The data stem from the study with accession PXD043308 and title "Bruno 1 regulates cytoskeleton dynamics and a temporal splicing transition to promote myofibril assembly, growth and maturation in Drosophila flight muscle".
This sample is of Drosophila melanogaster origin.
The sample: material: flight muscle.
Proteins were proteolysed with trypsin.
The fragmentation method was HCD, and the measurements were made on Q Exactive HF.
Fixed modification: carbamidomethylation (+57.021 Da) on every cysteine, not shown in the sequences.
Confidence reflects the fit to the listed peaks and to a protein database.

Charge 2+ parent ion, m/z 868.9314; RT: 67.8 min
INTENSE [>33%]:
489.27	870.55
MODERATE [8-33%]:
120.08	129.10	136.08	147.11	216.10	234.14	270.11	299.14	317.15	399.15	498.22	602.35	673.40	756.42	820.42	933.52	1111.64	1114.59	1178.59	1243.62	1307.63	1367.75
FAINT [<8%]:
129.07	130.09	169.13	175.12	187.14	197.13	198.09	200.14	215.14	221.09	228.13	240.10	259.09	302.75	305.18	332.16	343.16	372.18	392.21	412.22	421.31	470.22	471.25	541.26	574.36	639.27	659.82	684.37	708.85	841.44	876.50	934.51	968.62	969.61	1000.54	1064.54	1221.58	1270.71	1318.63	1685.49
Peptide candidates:
* TNTIENMLM[+15.9949]ALPSASK | almost certain
PTMs: oxidation on M9
Calculated monoisotopic mass: 1735.8485 Da
Intensity explained: 56%
Bond coverage: 14 of 15
Protein match: IP18102p (CG17041, A2RVI0)
Position in protein: 234-249
Species: Drosophila melanogaster
Observed mass: 1735.848 Da
Residues the ladder does not order: T1-N2
Fragment annotation:
y1 147.11
y2 234.14
y3 305.18
y4 392.21
y5 489.27
y6 602.35
y7 673.40
y8 820.42
y9 933.52
y10 1064.54
y11 1178.59
y12 1307.63
b2 216.10
b3 317.15
y1-H2O 129.10
y1-NH3 130.09
y5-H2O 471.25
y8-CH4SO 756.42
y11-CH4SO 1114.59
b2-H2O 198.09
b3-H2O 299.14
b4-H2O 412.22
b5-H2O 541.26
internal TI-CO 187.14
internal TI-H2O 197.13
internal TI 215.14
internal LM[+15.9949]A 332.16
internal PSAS 343.16